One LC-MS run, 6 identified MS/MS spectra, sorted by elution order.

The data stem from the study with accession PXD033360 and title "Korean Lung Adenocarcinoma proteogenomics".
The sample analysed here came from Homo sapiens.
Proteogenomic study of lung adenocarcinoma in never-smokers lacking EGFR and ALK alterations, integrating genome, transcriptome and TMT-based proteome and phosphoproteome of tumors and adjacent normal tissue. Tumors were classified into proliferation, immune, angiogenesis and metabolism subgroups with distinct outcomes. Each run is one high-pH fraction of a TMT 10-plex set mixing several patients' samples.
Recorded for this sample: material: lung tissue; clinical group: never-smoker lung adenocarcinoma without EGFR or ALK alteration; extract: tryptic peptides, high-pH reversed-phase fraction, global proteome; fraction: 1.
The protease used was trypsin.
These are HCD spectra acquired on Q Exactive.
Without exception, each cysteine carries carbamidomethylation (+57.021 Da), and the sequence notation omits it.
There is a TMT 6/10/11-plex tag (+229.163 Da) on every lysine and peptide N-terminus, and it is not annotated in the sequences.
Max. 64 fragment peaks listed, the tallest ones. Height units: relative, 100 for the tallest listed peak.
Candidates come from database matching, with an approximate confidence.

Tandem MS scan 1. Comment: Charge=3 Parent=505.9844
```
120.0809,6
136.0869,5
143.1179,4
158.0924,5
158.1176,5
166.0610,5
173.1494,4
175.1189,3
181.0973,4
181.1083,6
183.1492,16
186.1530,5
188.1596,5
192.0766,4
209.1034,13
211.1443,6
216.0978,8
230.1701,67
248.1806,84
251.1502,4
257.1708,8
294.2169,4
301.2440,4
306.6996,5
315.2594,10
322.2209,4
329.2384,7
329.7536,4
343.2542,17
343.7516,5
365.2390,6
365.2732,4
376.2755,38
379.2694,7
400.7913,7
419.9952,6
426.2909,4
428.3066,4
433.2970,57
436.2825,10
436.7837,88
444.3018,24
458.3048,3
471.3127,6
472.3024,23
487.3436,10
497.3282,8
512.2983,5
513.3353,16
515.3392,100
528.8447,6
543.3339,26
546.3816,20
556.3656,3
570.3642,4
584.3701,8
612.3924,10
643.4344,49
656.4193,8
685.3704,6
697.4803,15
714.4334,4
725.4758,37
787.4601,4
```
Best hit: ITAPLM(ox)PLGK picked at isotope +1
Assignment confidence: 99%
Modified residues: oxidation on M6
Residues the ladder does not order: none
Fragment ions:
```
120.0809,6 [?]
136.0869,5 [?]
143.1179,4 [?]
158.0924,5 [?]
158.1176,5 [?]
166.0610,5 [?]
173.1494,4 [?]
175.1189,3 [?]
181.0973,4 [?]
181.1083,6 [?]
183.1492,16 [internal PL-CO]
186.1530,5 [?]
188.1596,5 [?]
192.0766,4 [?]
209.1034,13 [?]
211.1443,6 [internal PL]
216.0978,8 [?]
230.1701,67 [cleaved tag]
248.1806,84 [?]
251.1502,4 [?]
257.1708,8 [?]
294.2169,4 [?]
301.2440,4 [?]
306.6996,5 [?]
315.2594,10 [a1]
322.2209,4 [y4++]
329.2384,7 [?]
329.7536,4 [?]
343.2542,17 [b1]
343.7516,5 [?]
365.2390,6 [?]
365.2732,4 [?]
376.2755,38 [y1]
379.2694,7 [?]
400.7913,7 [?]
419.9952,6 [?]
426.2909,4 [b2-H2O]
428.3066,4 [?]
433.2970,57 [y2]
436.2825,10 [?]
436.7837,88 [?]
444.3018,24 [b2]
458.3048,3 [?]
471.3127,6 [?]
472.3024,23 [?]
487.3436,10 [a3]
497.3282,8 [b3-H2O]
512.2983,5 [?]
513.3353,16 [?]
515.3392,100 [b3]
528.8447,6 [?]
543.3339,26 [?]
546.3816,20 [y3]
556.3656,3 [?]
570.3642,4 [?]
584.3701,8 [?]
612.3924,10 [b4]
643.4344,49 [y4]
656.4193,8 [?]
685.3704,6 [?]
697.4803,15 [a5]
714.4334,4 [?]
725.4758,37 [b5]
787.4601,4 [?]
```

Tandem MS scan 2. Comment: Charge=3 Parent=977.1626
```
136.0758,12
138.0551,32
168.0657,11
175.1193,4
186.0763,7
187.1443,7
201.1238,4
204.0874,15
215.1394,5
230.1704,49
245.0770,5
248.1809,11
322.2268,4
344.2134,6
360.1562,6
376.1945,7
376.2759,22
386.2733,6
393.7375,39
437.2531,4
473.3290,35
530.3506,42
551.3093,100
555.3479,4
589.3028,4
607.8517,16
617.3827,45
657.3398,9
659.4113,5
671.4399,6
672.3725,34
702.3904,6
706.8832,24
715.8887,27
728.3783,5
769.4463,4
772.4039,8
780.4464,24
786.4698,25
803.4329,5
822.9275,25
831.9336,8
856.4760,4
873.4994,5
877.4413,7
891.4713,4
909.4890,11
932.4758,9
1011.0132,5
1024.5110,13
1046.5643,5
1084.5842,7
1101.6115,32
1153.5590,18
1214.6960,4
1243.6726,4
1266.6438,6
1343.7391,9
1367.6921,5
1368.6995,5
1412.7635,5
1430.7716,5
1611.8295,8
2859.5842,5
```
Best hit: RSVVDSLDIESMTIEDEYSGPK picked at isotope +1
Assignment confidence: 90%
Modified residues: only the fixed ones
Residues the ladder does not order: S2-V4, L7-D8
Fragment ions:
```
136.0758,12 [imm. Y]
138.0551,32 [?]
168.0657,11 [?]
175.1193,4 [?]
186.0763,7 [?]
187.1443,7 [internal TI-CO]
201.1238,4 [internal SL]
204.0874,15 [?]
215.1394,5 [internal TI]
230.1704,49 [cleaved tag]
245.0770,5 [internal ED]
248.1809,11 [?]
322.2268,4 [?]
344.2134,6 [?]
360.1562,6 [?]
376.1945,7 [?]
376.2759,22 [y1]
386.2733,6 [b1]
393.7375,39 [b5++]
437.2531,4 [b6++]
473.3290,35 [y2]
530.3506,42 [y3]
551.3093,100 [b8++]
555.3479,4 [b3-NH3]
589.3028,4 [?]
607.8517,16 [b9++]
617.3827,45 [y4]
657.3398,9 [?]
659.4113,5 [?]
671.4399,6 [b4]
672.3725,34 [b10++]
702.3904,6 [?]
706.8832,24 [b11-H2O++]
715.8887,27 [b11++]
728.3783,5 [?]
769.4463,4 [b5-NH3]
772.4039,8 [b12-H2O++]
780.4464,24 [y5]
786.4698,25 [b5]
803.4329,5 [?]
822.9275,25 [b13-H2O++]
831.9336,8 [b13++]
856.4760,4 [b6-NH3]
873.4994,5 [b6]
877.4413,7 [?]
891.4713,4 [y6-H2O]
909.4890,11 [y6]
932.4758,9 [?]
1011.0132,5 [?]
1024.5110,13 [y7]
1046.5643,5 [?]
1084.5842,7 [b8-NH3]
1101.6115,32 [b8]
1153.5590,18 [y8]
1214.6960,4 [b9]
1243.6726,4 [?]
1266.6438,6 [y9]
1343.7391,9 [b10]
1367.6921,5 [y10]
1368.6995,5 [y10 isotope]
1412.7635,5 [b11-H2O]
1430.7716,5 [b11]
1611.8295,8 [?]
2859.5842,5 [?]
```

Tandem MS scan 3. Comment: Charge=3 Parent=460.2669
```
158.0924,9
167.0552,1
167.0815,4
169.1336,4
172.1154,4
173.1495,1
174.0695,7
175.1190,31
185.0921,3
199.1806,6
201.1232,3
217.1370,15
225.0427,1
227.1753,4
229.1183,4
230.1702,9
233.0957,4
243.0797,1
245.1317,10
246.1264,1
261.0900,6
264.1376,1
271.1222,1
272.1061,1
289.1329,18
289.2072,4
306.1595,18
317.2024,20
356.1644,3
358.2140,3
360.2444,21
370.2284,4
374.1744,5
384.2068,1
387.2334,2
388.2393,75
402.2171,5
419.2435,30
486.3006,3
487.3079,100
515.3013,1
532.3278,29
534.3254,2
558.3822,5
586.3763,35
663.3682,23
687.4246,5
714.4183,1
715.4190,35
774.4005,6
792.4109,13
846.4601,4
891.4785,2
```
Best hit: SAVVEMLIMR picked at isotope +1
Assignment confidence: 99%
Modified residues: only the fixed ones
Residues the ladder does not order: none
Fragment ions:
```
158.0924,9 [y1-NH3]
167.0552,1 [?]
167.0815,4 [?]
169.1336,4 [?]
172.1154,4 [?]
173.1495,1 [?]
174.0695,7 [?]
175.1190,31 [y1]
185.0921,3 [?]
199.1806,6 [internal LI-CO]
201.1232,3 [internal VE-CO]
217.1370,15 [internal ML-CO]
225.0427,1 [?]
227.1753,4 [internal LI]
229.1183,4 [internal VE]
230.1702,9 [cleaved tag]
233.0957,4 [internal EM-CO]
243.0797,1 [internal EM-H2O]
245.1317,10 [internal ML]
246.1264,1 [?]
261.0900,6 [internal EM]
264.1376,1 [?]
271.1222,1 [?]
272.1061,1 [?]
289.1329,18 [y2-NH3]
289.2072,4 [a1]
306.1595,18 [y2]
317.2024,20 [b1]
356.1644,3 [internal EML-H2O]
358.2140,3 [internal MLI]
360.2444,21 [a2]
370.2284,4 [b2-H2O]
374.1744,5 [internal EML]
384.2068,1 [?]
387.2334,2 [?]
388.2393,75 [b2]
402.2171,5 [y3-NH3]
419.2435,30 [y3]
486.3006,3 [?]
487.3079,100 [b3]
515.3013,1 [y4-NH3]
532.3278,29 [y4]
534.3254,2 [?]
558.3822,5 [a4]
586.3763,35 [b4]
663.3682,23 [y5]
687.4246,5 [a5]
714.4183,1 [?]
715.4190,35 [b5]
774.4005,6 [y6-H2O]
792.4109,13 [y6]
846.4601,4 [b6]
891.4785,2 [y7]
```

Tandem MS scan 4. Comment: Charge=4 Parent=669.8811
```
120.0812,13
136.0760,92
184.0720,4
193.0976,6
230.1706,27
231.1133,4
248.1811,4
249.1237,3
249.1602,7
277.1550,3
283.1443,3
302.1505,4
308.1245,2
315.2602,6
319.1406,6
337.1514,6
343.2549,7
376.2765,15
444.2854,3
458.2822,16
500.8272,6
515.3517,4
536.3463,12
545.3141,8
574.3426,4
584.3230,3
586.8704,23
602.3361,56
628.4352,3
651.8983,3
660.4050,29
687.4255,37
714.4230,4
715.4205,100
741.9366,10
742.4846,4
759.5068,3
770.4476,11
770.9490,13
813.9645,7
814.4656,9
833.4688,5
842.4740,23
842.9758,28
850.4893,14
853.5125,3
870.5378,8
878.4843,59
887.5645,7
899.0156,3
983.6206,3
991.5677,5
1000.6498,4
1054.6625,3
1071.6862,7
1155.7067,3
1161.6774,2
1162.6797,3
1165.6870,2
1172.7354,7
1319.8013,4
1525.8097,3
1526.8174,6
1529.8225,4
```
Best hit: IDSGLYLGSGYFTAIQNLRK picked at isotope +2
Assignment confidence: 99%
Modified residues: only the fixed ones
Residues the ladder does not order: N17-R19
Fragment ions:
```
120.0812,13 [imm. F]
136.0760,92 [imm. Y]
184.0720,4 [?]
193.0976,6 [?]
230.1706,27 [cleaved tag]
231.1133,4 [internal FT-H2O]
248.1811,4 [?]
249.1237,3 [internal FT]
249.1602,7 [internal LY-CO]
277.1550,3 [internal LY]
283.1443,3 [?]
302.1505,4 [?]
308.1245,2 [internal SGY]
315.2602,6 [a1]
319.1406,6 [?]
337.1514,6 [?]
343.2549,7 [b1]
376.2765,15 [y1]
444.2854,3 [y5++]
458.2822,16 [b2]
500.8272,6 [y6++]
515.3517,4 [y2-NH3]
536.3463,12 [y7++]
545.3141,8 [b3]
574.3426,4 [a4]
584.3230,3 [b4-H2O]
586.8704,23 [y8++]
602.3361,56 [b4]
628.4352,3 [y3-NH3]
651.8983,3 [y9-NH3++]
660.4050,29 [y9++]
687.4255,37 [a5]
714.4230,4 [?]
715.4205,100 [b5]
741.9366,10 [y10++]
742.4846,4 [y4-NH3]
759.5068,3 [y4]
770.4476,11 [y11++]
770.9490,13 [y11++ isotope]
813.9645,7 [y12++]
814.4656,9 [y12++ isotope]
833.4688,5 [y13-H2O++]
842.4740,23 [y13++]
842.9758,28 [y13++ isotope]
850.4893,14 [a6]
853.5125,3 [?]
870.5378,8 [y5-NH3]
878.4843,59 [b6]
887.5645,7 [y5]
899.0156,3 [y14++]
983.6206,3 [y6-NH3]
991.5677,5 [b7]
1000.6498,4 [y6]
1054.6625,3 [y7-NH3]
1071.6862,7 [y7]
1155.7067,3 [y8-NH3]
1161.6774,2 [?]
1162.6797,3 [?]
1165.6870,2 [?]
1172.7354,7 [y8]
1319.8013,4 [y9]
1525.8097,3 [?]
1526.8174,6 [?]
1529.8225,4 [?]
```

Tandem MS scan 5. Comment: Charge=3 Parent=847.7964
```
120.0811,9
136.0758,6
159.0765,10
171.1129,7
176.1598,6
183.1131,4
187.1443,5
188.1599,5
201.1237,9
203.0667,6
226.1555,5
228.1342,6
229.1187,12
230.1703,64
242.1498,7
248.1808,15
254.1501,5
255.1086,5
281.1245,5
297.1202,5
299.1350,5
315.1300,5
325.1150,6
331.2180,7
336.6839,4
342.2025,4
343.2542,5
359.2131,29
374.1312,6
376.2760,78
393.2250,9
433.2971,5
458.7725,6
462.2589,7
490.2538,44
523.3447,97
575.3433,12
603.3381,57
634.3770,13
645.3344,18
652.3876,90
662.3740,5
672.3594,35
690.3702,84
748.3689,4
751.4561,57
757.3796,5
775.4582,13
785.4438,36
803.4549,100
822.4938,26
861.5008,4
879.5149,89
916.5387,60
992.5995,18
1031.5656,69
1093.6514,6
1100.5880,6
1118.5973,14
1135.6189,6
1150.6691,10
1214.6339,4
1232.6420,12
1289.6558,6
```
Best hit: EMISLLDSNGTGTLGAVEFK picked at isotope +1
Assignment confidence: 99%
Modified residues: only the fixed ones
Residues the ladder does not order: none
Fragment ions:
```
120.0811,9 [imm. F]
136.0758,6 [?]
159.0765,10 [internal GT]
171.1129,7 [internal LG]
176.1598,6 [?]
183.1131,4 [internal IS-H2O]
187.1443,5 [?]
188.1599,5 [?]
201.1237,9 [internal IS]
203.0667,6 [internal DS]
226.1555,5 [?]
228.1342,6 [internal GAV]
229.1187,12 [internal LD]
230.1703,64 [cleaved tag]
242.1498,7 [internal LGA]
248.1808,15 [?]
254.1501,5 [?]
255.1086,5 [?]
281.1245,5 [?]
297.1202,5 [?]
299.1350,5 [?]
315.1300,5 [?]
325.1150,6 [?]
331.2180,7 [a1]
336.6839,4 [?]
342.2025,4 [internal LLD]
343.2542,5 [?]
359.2131,29 [b1]
374.1312,6 [internal DSNG]
376.2760,78 [y1]
393.2250,9 [?]
433.2971,5 [?]
458.7725,6 [?]
462.2589,7 [a2]
490.2538,44 [b2]
523.3447,97 [y2]
575.3433,12 [a3]
603.3381,57 [b3]
634.3770,13 [y3-H2O]
645.3344,18 [?]
652.3876,90 [y3]
662.3740,5 [a4]
672.3594,35 [b4-H2O]
690.3702,84 [b4]
748.3689,4 [?]
751.4561,57 [y4]
757.3796,5 [?]
775.4582,13 [a5]
785.4438,36 [b5-H2O]
803.4549,100 [b5]
822.4938,26 [y5]
861.5008,4 [y6-H2O]
879.5149,89 [y6]
916.5387,60 [b6]
992.5995,18 [y7]
1031.5656,69 [b7]
1093.6514,6 [y8]
1100.5880,6 [b8-H2O]
1118.5973,14 [b8]
1135.6189,6 [?]
1150.6691,10 [y9]
1214.6339,4 [b9-H2O]
1232.6420,12 [b9]
1289.6558,6 [b10]
```

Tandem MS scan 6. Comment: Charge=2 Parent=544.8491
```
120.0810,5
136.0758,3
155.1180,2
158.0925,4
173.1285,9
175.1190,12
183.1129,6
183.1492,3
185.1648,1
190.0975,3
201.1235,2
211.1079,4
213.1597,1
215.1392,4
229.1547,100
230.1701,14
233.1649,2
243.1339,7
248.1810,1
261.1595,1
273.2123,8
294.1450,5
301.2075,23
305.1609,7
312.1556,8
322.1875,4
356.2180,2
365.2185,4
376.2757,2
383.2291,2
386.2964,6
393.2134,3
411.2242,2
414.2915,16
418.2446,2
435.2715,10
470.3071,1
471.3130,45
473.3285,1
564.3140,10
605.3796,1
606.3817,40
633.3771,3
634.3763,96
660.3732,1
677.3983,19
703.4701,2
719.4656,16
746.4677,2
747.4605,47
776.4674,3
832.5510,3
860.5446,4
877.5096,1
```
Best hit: AIGYLIPL
Assignment confidence: 95%
Modified residues: only the fixed ones
Cleavage: one end was not made by the enzyme
Residues the ladder does not order: P7-L8
Fragment ions:
```
120.0810,5 [?]
136.0758,3 [imm. Y]
155.1180,2 [?]
158.0925,4 [?]
173.1285,9 [?]
175.1190,12 [?]
183.1129,6 [?]
183.1492,3 [?]
185.1648,1 [?]
190.0975,3 [?]
201.1235,2 [?]
211.1079,4 [?]
213.1597,1 [?]
215.1392,4 [?]
229.1547,100 [y2]
230.1701,14 [cleaved tag]
233.1649,2 [?]
243.1339,7 [?]
248.1810,1 [?]
261.1595,1 [?]
273.2123,8 [a1]
294.1450,5 [?]
301.2075,23 [b1]
305.1609,7 [?]
312.1556,8 [?]
322.1875,4 [?]
356.2180,2 [?]
365.2185,4 [?]
376.2757,2 [?]
383.2291,2 [?]
386.2964,6 [a2]
393.2134,3 [?]
411.2242,2 [?]
414.2915,16 [b2]
418.2446,2 [?]
435.2715,10 [?]
470.3071,1 [?]
471.3130,45 [b3]
473.3285,1 [?]
564.3140,10 [?]
605.3796,1 [?]
606.3817,40 [a4]
633.3771,3 [?]
634.3763,96 [b4]
660.3732,1 [?]
677.3983,19 [?]
703.4701,2 [?]
719.4656,16 [a5]
746.4677,2 [?]
747.4605,47 [b5]
776.4674,3 [?]
832.5510,3 [a6]
860.5446,4 [b6]
877.5096,1 [?]
```